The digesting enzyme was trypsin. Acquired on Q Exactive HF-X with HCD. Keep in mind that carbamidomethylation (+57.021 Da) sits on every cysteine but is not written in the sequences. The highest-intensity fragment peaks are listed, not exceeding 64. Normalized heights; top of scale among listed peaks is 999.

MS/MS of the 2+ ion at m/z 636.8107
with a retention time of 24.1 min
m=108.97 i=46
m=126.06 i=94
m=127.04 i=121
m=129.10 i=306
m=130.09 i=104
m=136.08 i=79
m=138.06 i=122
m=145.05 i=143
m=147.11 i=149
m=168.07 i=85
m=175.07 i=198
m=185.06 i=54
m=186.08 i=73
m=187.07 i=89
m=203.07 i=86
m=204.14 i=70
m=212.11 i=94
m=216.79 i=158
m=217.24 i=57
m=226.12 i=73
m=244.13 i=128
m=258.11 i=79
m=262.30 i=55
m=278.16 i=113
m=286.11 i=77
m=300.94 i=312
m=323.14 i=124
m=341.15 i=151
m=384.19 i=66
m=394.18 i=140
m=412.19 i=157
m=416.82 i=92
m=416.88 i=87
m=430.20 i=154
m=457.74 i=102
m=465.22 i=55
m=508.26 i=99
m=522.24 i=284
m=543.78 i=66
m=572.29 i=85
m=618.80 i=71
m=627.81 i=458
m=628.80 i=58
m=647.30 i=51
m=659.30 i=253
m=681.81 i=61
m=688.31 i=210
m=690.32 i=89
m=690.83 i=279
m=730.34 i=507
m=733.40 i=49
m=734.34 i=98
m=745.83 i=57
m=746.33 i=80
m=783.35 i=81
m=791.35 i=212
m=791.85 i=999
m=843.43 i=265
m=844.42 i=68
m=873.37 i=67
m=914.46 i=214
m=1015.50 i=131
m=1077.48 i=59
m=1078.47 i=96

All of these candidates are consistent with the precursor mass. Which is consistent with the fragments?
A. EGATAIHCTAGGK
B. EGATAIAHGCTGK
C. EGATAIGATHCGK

B

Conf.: 0.99
Fragment matches:
y(7) 730.34
precursor-H2O²⁺ 627.81
y(1)-H2O 129.10
y(5) 522.24
y(8) 843.43
y(6) 659.30
y(9) 914.46
b(5)-H2O 412.19
b(5) 430.20
b(4)-H2O 341.15
y(1) 147.11
y(10) 1015.50
int(ATA) 244.13
y(1)-NH3 130.09
y(9)²⁺ 457.74
y(10)²⁺ 508.26
b(2) 187.07
y(12)²⁺ 572.29
b(3) 258.11
int(ATA-H2O) 226.12
y(2) 204.14
y(11)²⁺ 543.78
y(4) 465.22